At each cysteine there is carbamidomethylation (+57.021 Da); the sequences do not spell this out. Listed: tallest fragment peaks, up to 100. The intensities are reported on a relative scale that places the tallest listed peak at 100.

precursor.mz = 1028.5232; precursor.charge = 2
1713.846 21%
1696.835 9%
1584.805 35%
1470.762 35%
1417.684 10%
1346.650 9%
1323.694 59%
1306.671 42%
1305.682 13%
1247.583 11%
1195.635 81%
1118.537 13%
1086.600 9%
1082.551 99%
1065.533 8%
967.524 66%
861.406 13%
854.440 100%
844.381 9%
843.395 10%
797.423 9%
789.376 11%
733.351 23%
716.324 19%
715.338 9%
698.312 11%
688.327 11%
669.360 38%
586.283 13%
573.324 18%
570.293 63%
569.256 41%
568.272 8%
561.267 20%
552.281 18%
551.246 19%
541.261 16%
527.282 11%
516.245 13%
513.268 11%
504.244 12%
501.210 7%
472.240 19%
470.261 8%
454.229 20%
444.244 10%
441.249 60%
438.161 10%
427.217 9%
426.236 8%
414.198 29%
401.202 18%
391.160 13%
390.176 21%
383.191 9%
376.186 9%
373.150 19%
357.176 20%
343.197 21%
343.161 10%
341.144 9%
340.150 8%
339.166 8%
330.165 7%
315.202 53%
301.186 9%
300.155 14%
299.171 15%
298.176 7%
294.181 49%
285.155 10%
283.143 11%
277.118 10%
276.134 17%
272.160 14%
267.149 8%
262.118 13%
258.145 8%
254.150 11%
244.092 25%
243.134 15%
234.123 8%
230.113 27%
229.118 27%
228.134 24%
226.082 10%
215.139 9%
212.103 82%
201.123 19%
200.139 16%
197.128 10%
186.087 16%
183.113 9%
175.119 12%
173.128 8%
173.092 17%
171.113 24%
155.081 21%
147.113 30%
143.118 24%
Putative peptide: ATGLENFQIDIGQVEFFK
Assignment confidence: 99%
Modifications: none
Monoisotopic mass: 2055.0313 Da
Cleavages seen: 16 of 17
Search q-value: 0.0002
From protein: ATP phosphoribosyltransferase regulatory subunit (hisZ, A3DJE9)
Position in protein: 152-169
Neutral mass: 2055.032 Da
Residues whose order the peaks leave open: A1-T2
Assigned peaks: 854.440 [y7]; 1082.551 [y9]; 212.103 [b3-H2O]; 1195.635 [y10]; 967.524 [y8]; 570.293 [y4]; 441.249 [y3]; 1323.694 [y11]; 315.202 [a4]; 294.181 [y2]; 1306.671 [y11-NH3]; 569.256 [b6-NH3]; 669.360 [y5]; 1470.762 [y12]; 1584.805 [y13]; 147.113 [y1]; 414.198 [internal-GLEN]; 229.118 [internal-ID]; 230.113 [b3]; 244.092 [internal-EN]; 143.118 [internal-GL-CO]; 228.134 [internal-QV]; 171.113 [internal-GL]; 733.351 [b7]; 390.176 [internal-NFQ]; 343.197 [b4]; 1713.846 [y14]; 155.081 [b2-H2O]; 454.229 [b5-H2O]; 357.176 [internal-LEN]; 472.240 [b5]; 716.324 [b7-NH3]; 201.123 [internal-ID-CO]; 373.150 [internal-ENF-H2O]; 552.281 [y4-H2O]; 401.202 [internal-TGLE]; 276.134 [internal-FQ]; 173.092 [b2]; 186.087 [internal-GQ]; 200.139 [internal-QV-CO]; 299.171 [internal-IGQ]; 243.134 [internal-LE]; 272.160 [internal-TGL]; 300.155 [internal-GLE]; 586.283 [b6]; 1305.682 [y11-H2O]; 262.118 [internal-NF]; 861.406 [b8]; 391.160 [internal-ENF]; 504.244 [internal-LENF]; 254.150 [internal-TGL-H2O]; 226.082 [internal-EN-H2O]; 444.244 [a5]; 843.395 [b8-H2O]; 285.155 [internal-GQV]; 277.118 [internal-EF]; 215.139 [internal-LE-CO]; 376.186 [internal-VEF]; 715.338 [b7-H2O]; 844.381 [b8-NH3]; 797.423 [y6]; 1065.533 [y9-NH3]; 234.123 [internal-NF-CO]; 339.166 [internal-LEN-H2O]; 470.261 [internal-QIDI]; 568.272 [b6-H2O]

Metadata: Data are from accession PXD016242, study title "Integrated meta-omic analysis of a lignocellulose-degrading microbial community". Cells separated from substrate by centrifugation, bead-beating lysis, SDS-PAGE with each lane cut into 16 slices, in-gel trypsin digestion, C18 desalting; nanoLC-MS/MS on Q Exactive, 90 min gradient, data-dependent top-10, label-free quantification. Experimental condition: organism: SEM1b microbial consortium (Ruminiclostridium thermocellum, Coprothermobacter proteolyticus, Methanothermobacter thermautotrophicus and others); material: cells from culture; medium: spruce cellulose medium; time: 13 h. Proteins were subjected to digestion with trypsin. Spectra from Q Exactive, fragmentation method HCD.